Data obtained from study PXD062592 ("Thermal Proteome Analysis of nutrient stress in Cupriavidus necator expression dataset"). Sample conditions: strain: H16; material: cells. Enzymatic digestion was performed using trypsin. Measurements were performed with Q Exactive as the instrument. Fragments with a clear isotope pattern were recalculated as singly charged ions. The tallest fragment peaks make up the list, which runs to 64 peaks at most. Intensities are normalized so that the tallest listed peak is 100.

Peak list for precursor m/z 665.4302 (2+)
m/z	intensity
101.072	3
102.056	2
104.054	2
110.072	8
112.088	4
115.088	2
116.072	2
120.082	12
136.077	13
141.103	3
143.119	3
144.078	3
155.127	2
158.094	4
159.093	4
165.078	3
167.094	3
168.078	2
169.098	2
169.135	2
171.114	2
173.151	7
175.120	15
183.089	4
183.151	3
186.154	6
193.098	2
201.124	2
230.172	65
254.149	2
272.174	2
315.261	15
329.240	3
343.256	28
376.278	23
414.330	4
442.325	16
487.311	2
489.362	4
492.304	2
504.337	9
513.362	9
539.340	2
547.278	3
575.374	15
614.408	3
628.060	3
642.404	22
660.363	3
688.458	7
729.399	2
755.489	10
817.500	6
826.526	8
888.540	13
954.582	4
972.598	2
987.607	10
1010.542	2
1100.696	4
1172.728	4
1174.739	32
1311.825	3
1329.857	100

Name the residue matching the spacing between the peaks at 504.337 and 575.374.
Peak-to-peak difference 71.037; matches alanine (A), residue mass 71.037.

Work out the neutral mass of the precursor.
The calculation (m/z − 1.00728) × 2 returns 1328.846 Da.

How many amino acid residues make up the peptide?
It has 8 residues.

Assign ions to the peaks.
376.28 (y1) | 504.34 (y2) | 575.37 (y3) | 688.46 (y4) | 817.50 (y5) | 888.54 (y6) | 987.61 (y7) | 343.26 (b1) | 442.33 (b2) | 513.36 (b3) | 642.40 (b4) | 755.49 (b5) | 826.53 (b6) | 954.58 (b7) | 487.31 (y2-17) | 315.26 (a1) | 414.33 (a2) | 614.41 (a4) | 1329.86 (prec) | 101.07 (Q immonium) | 102.06 (E immonium) | 230.17 (whole tag)

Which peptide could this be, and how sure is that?
(tmt)-LVAEIAQK(tmt) [99%]

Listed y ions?
y1, y2, y3, y4, y5, y6 and y7.